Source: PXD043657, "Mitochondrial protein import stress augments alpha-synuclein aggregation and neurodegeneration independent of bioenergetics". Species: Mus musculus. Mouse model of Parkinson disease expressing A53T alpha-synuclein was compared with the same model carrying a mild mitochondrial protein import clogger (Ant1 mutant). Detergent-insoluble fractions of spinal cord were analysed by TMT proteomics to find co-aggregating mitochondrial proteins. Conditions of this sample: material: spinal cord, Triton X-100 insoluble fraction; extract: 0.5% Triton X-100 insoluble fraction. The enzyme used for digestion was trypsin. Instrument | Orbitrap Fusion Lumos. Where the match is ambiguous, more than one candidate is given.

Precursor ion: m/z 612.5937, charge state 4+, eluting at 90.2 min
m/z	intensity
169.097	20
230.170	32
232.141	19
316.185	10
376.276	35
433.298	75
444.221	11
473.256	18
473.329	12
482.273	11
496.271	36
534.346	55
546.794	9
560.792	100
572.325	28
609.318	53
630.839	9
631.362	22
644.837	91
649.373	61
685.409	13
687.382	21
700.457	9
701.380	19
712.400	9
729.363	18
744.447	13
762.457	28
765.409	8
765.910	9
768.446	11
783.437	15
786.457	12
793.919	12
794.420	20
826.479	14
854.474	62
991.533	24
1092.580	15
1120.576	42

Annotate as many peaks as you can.
y1 +K[+229.1629]	376.276
y2 +G	433.298
y3 +T	534.346
y4 +D	649.373
y5 +L	762.457
b6	712.400
b7 +A	783.437
b8 +A	854.474
b9 +H	991.533
b9++	496.271
b10 +E	1120.576
b10++	560.792
b11++ +P	609.318
b12++ +A	644.837
b13++ +I	701.380
b14++ +Q	765.409
b15++ +G	793.919
y4-H2O	631.362
y4-H2O++	316.185
y5-H2O	744.447
a8	826.479
a10	1092.580
PA internal	169.097
intact tag	230.170
b14++ isotope	765.910
b15++ isotope	794.420

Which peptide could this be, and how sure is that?
RLEAELAAHEPAIQGVLDTGK[+229.1629]
Probability: 0.99
Runners-up: none in contention

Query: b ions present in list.
b6, b7, b8, b9, b10, b11, b12, b13, b14 and b15.

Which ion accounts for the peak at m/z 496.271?
The identity of the m/z 496.271 peak is b9++: the first 9 residues (RLEAELAAH), charge 2+.

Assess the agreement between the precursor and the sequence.
The theoretical m/z is 612.5918, which gives an error of +3.0 ppm.

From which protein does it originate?
Spectrin alpha chain, non-erythrocytic 1 (Sptan1, P16546), residues 1808 to 1828.